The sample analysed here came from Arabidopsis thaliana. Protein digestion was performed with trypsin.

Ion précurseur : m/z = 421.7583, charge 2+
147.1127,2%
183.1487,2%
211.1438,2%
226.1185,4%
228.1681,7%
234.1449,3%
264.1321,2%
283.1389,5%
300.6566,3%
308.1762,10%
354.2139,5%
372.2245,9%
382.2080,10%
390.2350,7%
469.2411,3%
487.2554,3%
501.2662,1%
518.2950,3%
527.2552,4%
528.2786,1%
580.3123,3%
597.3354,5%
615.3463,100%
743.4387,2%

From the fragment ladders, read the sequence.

For precursor m/z 421.7583 and charge 2+: neutral mass 841.502 Da.

Starting from water plus a proton (19.018), the y series reads from the C-terminus:
y1 147.1127: +128.0949 = K
y2 234.1449: +87.0322 = S
y(n) 390.2350: +156.0901 = a gap that could be R, or G + V
y(n) 518.2950: +128.0600 = Q
y(n) 615.3463: +97.0513 = P
y(n) 743.4387: +128.0924 = K
The last y ion falls 99.07 short of MH+, which corresponds to V

Result: VKPQ<gap 156.0901>SK, incomplete where a mass is shown.

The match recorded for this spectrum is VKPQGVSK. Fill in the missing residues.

GV accounts for the 156.0901 gap (calc. 156.090).
The whole peptide comes to 841.502 Da, against 841.502 measured.

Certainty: 0.99
Fragment annotation: y1 147.1127 | b2-NH3 211.1438 | internal PQ 226.1185 | b2 228.1681 | y2 234.1449 | internal PQG 283.1389 | y6++ 308.1762 | internal KPQ 354.2139 | y7++ 372.2245 | internal PQGV 382.2080 | y4 390.2350 | internal PQGVS 469.2411 | y5-NH3 501.2662 | y5 518.2950 | y6-H2O 597.3354 | y6 615.3463 | y7 743.4387